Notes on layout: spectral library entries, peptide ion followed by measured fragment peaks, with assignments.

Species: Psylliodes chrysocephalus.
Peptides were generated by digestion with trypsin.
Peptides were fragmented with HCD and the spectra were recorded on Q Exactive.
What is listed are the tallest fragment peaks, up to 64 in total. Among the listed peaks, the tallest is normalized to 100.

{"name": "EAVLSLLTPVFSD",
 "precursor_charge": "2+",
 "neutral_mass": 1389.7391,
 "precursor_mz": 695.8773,
 "mz": [120.081, 129.102, 134.044, 136.075, 147.112, 157.133, 159.091, 169.133, 171.113, 183.076, 183.149, 185.128, 197.129, 201.087, 201.122, 203.065, 207.113, 221.054, 221.077, 222.386, 235.108, 254.149, 272.169, 282.144, 282.178, 284.195, 298.175, 300.156, 305.124, 311.170, 314.207, 344.197, 350.133, 367.233, 368.145, 383.190, 395.178, 397.244, 401.203, 405.240, 413.228, 431.227, 445.242, 464.249, 482.260, 496.274, 500.272, 514.282, 546.254, 564.265, 577.333, 583.312, 595.340, 597.318, 613.354, 654.264, 665.318, 708.425, 714.393, 726.434, 809.469, 827.484, 828.469, 840.504],
 "intensity": [92, 10, 16, 5, 4, 5, 11, 38, 4, 4, 4, 3, 44, 32, 13, 6, 21, 4, 100, 9, 44, 12, 4, 10, 4, 5, 14, 33, 3, 4, 3, 26, 5, 13, 40, 10, 3, 4, 5, 5, 11, 9, 9, 5, 29, 11, 10, 8, 5, 61, 4, 4, 15, 4, 13, 4, 23, 5, 3, 5, 14, 5, 3, 5],
 "label": ["imm F", "", "y1", "", "", "", "", "int PV-CO", "int AV", "b2-H2O", "", "", "int PV", "b2", "int LS", "y2-H2O", "int FS-CO", "", "y2", "", "int FS", "", "", "b3-H2O", "", "int AVL", "int TPV", "b3", "", "", "int LSL", "int PVF", "y3-H2O", "", "y3", "", "", "", "", "", "", "int PVFS", "int TPVF", "", "b5-H2O", "", "b5", "", "y5-H2O", "y5", "", "", "b6-H2O", "", "b6", "", "y6", "b7-H2O", "", "b7", "b8-H2O", "b8", "", ""]}
Match probability: 0.99

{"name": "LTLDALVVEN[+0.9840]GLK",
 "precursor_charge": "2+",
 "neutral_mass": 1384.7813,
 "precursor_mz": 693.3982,
 "mz": [101.072, 120.081, 125.107, 129.102, 130.087, 136.076, 142.123, 147.113, 152.107, 159.092, 169.134, 185.128, 186.087, 187.144, 193.097, 197.128, 201.124, 215.139, 229.118, 233.165, 240.134, 258.146, 261.159, 284.197, 300.155, 310.212, 317.218, 321.156, 330.165, 383.192, 399.221, 401.201, 413.241, 414.237, 432.245, 443.251, 496.277, 514.290, 515.292, 543.274, 544.278, 561.288, 610.370, 611.365, 655.349, 660.356, 661.359, 759.426, 760.427, 872.508, 873.511, 874.515, 943.523, 944.548, 945.550, 946.527, 968.508, 1039.546, 1058.573, 1059.576, 1060.579, 1172.662, 1173.662, 1274.700],
 "intensity": [7, 14, 7, 15, 8, 19, 22, 20, 11, 26, 14, 12, 9, 100, 12, 46, 10, 91, 22, 10, 10, 7, 7, 8, 39, 23, 41, 7, 19, 17, 12, 18, 8, 10, 48, 13, 16, 13, 13, 7, 9, 28, 6, 8, 8, 38, 57, 35, 63, 15, 36, 38, 22, 27, 33, 10, 8, 10, 9, 34, 64, 18, 55, 13],
 "label": ["", "", "", "y1-H2O", "y1-NH3", "", "", "y1", "", "", "", "", "", "a2", "", "b2-H2O", "", "b2", "", "", "", "", "", "int ALV", "int LDA", "b3-H2O", "y3", "", "int TLD", "", "int DALV", "int TLDA", "int LDAL", "y4-H2O", "y4", "b4", "b5-H2O", "b5", "", "y5-H2O", "", "y5", "", "", "", "y6", "", "y7", "", "y8", "", "", "", "", "", "", "", "", "y10", "", "", "", "", ""]}
Match probability: 0.99